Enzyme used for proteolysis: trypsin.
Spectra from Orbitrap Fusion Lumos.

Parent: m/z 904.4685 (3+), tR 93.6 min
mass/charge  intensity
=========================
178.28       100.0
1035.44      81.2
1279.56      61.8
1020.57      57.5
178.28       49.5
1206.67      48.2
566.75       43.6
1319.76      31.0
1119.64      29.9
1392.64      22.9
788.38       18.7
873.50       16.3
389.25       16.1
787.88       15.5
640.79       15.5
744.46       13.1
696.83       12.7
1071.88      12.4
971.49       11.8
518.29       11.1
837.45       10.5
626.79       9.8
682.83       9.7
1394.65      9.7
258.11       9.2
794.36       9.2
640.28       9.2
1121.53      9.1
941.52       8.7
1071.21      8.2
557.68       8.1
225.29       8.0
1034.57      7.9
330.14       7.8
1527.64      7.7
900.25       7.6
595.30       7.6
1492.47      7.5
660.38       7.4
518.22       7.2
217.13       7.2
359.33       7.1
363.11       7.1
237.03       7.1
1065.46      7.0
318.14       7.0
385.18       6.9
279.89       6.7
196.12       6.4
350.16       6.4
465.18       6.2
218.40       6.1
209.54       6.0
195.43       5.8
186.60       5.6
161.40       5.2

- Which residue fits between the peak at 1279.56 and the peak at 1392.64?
  The peaks are 113.08 apart, matching leucine or isoleucine (L/I) with residue mass 113.08.

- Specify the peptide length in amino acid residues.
  It contains 22 residues.

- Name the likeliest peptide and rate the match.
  {"RYQELDDDPFILSVFELLENKK": "99%"}

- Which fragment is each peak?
  1035.44 -> b8, 1279.56 -> b10, 1020.57 -> y8, 1206.67 -> y10, 566.75 -> b9^2, 1319.76 -> y11, 1119.64 -> y9, 1392.64 -> b11, 788.38 -> b13-18^2+i, 873.50 -> y7, 389.25 -> y3, 787.88 -> b13-18^2, 744.46 -> y6, 696.83 -> b11^2, 518.29 -> y4, 258.11 -> QE internal, 640.28 -> b10^2, 660.38 -> y11^2, 518.22 -> b8^2

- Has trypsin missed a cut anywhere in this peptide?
  Yes: after R1 and K21 (2 in all).

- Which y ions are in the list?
  y3, y4, y6, y7, y8, y9, y10 and y11.